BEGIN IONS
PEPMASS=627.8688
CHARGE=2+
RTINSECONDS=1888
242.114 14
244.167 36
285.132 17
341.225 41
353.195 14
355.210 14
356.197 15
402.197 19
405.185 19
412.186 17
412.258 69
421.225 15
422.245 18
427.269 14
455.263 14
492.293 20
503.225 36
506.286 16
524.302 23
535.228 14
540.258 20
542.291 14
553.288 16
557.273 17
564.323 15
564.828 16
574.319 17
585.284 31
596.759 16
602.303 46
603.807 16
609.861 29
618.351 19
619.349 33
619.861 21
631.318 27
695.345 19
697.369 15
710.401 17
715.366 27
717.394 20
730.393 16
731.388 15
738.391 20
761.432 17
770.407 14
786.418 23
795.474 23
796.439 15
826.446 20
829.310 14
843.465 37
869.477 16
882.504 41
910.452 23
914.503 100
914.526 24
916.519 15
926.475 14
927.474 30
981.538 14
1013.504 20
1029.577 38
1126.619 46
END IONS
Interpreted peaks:
244.167 y2 +PK
341.225 y3 +P
412.258 y4 +A
795.474 y8
882.504 y9 +S
1029.577 y10 +F
1126.619 y11 +P
631.318 b6
730.393 b7 +V
843.465 b8 +I
422.245 b8(2+)
914.503 b9 +A
506.286 b10(2+) +P
355.210 b3-H2O
356.197 b3-NH3
826.446 b8-NH3
619.349 prec-NH3(2+)
503.225 internal PFSGN
Plausible peptides: {"KPFSGNVIAPPK": "firm, 99%"}
Molecular formula: C59H95N15O15 | Calculated monoisotopic mass: 1253.7132 Da | Explained intensity: 42% | Bond coverage: 9 of 11 | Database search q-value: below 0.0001 | Protein: Cytoplasmic polyadenylation element-binding protein 2 (CPEB2, Q7Z5Q1) | Position in protein: 168-179 | Organism: Homo sapiens | Observed mass: 1253.723 Da | Residues whose order the peaks leave open: G5-N6, P11-K12

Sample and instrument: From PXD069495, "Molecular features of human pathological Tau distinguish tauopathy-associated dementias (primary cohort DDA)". The material is from Homo sapiens. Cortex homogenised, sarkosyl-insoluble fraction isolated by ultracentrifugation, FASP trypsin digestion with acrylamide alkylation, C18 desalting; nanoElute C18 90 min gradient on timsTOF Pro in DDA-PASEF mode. Proteins were proteolysed with trypsin. The mass spectrometer was timsTOF Pro.